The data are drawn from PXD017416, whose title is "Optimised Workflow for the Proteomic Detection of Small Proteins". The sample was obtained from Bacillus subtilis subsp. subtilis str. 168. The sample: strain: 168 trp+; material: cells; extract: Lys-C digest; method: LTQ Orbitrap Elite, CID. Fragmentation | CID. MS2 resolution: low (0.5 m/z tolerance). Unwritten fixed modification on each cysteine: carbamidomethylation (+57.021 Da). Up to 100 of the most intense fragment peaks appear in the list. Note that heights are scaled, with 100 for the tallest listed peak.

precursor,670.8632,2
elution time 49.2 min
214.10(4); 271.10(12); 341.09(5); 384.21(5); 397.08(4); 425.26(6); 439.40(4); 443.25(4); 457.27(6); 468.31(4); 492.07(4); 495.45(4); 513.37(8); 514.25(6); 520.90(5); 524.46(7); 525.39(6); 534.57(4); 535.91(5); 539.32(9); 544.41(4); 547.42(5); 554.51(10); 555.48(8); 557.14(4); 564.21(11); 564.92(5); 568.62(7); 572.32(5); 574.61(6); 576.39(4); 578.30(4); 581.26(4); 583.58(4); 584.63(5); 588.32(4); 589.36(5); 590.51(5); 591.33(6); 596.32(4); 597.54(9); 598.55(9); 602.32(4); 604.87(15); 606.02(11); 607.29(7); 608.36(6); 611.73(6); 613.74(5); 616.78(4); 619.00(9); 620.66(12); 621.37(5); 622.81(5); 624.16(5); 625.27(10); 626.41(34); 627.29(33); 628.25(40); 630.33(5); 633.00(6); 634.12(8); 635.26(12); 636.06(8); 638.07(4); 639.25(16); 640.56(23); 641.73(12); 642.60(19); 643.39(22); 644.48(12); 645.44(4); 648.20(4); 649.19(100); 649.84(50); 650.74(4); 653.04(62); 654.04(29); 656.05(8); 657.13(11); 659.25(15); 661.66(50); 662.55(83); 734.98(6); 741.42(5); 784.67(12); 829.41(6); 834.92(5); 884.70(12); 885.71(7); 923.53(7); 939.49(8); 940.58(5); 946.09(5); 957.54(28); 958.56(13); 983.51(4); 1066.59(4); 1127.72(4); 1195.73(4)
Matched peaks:
| m/z | ion |
|---|---|
| 214.10 | b_2 |
| 271.10 | b_3 |
| 384.21 | b_4 |
| 443.25 | a_5 |
| 513.37 | y_4 |
| 564.21 | y_10(2+) |
| 626.41 | y_5 |
| 661.66 | precursor-H2O(2+) |
| 741.42 | y_6 |
| 939.49 | y_8-H2O |
| 957.54 | y_8 |
| 958.56 | y_8 M+1 |
| 1066.59 | b_10 |
| 1127.72 | y_10 |
ID: [+43.0058]-GLGISEDLHTKK
Estimated confidence: 0.75
Neutral mass: 1339.712 Da